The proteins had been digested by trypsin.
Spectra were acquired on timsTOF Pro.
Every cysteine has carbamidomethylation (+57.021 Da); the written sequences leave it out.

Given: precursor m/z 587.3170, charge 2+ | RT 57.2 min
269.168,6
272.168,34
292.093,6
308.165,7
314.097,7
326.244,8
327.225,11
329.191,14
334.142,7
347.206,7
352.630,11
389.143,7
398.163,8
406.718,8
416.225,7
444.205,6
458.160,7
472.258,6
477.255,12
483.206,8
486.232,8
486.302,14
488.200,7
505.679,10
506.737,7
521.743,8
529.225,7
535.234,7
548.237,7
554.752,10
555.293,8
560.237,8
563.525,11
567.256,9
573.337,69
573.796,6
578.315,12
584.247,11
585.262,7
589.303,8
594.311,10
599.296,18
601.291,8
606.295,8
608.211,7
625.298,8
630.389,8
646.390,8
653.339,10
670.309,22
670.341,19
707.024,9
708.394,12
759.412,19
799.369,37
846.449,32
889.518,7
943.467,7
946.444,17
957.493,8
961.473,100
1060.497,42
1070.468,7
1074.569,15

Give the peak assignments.
y2+ 272.168; internal-DSW 389.143; y4+ 486.302; y5+ 573.337; precursor-H2O++ 578.315; b5+ 601.291; b6-H2O+ 670.309; y6+ 759.412; y7+ 846.449; y8-H2O+ 943.467; y8+ 961.473; y9+ 1074.569

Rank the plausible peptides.
VLDSWSTIPR (0.99)